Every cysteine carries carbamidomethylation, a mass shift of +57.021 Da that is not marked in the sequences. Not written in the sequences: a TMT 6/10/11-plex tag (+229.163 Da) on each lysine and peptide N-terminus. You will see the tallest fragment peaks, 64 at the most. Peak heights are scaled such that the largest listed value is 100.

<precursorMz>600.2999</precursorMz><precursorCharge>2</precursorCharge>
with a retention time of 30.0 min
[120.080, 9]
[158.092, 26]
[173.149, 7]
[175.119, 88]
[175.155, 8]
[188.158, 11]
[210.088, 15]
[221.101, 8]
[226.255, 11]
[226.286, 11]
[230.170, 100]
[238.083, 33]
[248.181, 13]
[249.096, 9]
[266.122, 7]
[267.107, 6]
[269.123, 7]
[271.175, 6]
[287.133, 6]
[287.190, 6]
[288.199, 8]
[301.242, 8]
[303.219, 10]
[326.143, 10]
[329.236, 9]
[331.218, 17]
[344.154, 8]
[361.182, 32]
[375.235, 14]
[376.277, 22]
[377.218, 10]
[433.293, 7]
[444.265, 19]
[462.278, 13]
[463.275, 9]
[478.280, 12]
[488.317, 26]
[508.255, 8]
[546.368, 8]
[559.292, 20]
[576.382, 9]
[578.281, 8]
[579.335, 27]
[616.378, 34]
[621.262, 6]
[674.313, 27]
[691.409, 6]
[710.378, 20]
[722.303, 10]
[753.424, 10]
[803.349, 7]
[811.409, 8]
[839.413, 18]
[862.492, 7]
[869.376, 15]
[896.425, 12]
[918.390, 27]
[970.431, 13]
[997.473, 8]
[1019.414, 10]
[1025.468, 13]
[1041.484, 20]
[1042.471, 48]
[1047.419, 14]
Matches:
#1 TFTMEGER: 0.99
Elemental formula: C48[13C]4H83N12[15N]O17S; Monoisotopic mass: 1198.5855 Da; Share of listed intensity explained: 42%; Backbone bonds with an ion: 7 of 7; Protein: Kinesin-like protein KIF11 (KIF11, P52732); Protein's organism: Homo sapiens; Residues the ladder does not order: none
Labelled peaks: y1+ = 175.119; y3+ = 361.182; y5+ = 621.262; y6+ = 722.303; y7+ = 869.376; b1+ = 331.218; b2+ = 478.280; b3+ = 579.335; b4+ = 710.378; b5+ = 839.413; b6+ = 896.425; b7+ = 1025.468; y1-NH3+ = 158.092; y2-NH3+ = 287.133; y3-NH3+ = 344.154; a1+ = 303.219; immonium F = 120.080; cleaved tag = 230.170

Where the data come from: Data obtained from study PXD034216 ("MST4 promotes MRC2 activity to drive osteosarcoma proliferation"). Sample origin: Homo sapiens. Experimental condition: strain: SaOS-2; material: osteosarcoma cells; tmt mix: MST4 overexpression and empty vector control, three replicates each. Cleavage enzyme: trypsin. These are HCD spectra acquired on Orbitrap Fusion.